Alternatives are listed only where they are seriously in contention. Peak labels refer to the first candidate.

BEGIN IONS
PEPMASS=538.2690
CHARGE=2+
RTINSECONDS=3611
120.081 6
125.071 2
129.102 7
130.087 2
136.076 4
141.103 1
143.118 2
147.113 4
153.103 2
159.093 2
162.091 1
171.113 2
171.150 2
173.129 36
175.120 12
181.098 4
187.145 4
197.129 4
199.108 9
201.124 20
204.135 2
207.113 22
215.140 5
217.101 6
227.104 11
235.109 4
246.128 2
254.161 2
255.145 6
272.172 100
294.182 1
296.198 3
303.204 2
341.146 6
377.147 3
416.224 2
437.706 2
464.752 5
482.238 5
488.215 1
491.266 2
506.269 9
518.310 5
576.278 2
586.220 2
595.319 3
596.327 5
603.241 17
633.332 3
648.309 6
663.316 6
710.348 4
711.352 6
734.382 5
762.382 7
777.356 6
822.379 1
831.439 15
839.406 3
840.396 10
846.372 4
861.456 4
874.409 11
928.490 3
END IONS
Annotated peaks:
- y1, 175.120
- y2, 272.172
- y4, 518.310
- y5, 633.332
- y6, 734.382
- y7, 831.439
- y7^2, 416.224
- y8, 928.490
- y8^2, 464.752
- y2-18, 254.161
- y2-17, 255.145
- b2-64, 181.098
- a2, 217.101
- precursor-64^2, 506.269
- immonium F, 120.081
Possible sequences:
1) M[+15.9949]PPTDFVPR 99%
Mods: oxidation on M1; Chemical formula: C48H74N12O14S; Error: +6.2 ppm; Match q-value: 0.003; Protein's organism: Bombyx mori; Measured neutral mass: 1074.523 Da; Order not shown by the fragments: F6-V7

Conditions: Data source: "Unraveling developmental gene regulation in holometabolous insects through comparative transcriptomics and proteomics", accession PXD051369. Species sampled: Bombyx mori. Sample details: material: whole animal; time: pupa, day 3 post-pupation; stage: pupa. Protein cleavage by trypsin. Fragment spectra were generated by HCD and measured on Orbitrap Exploris 480.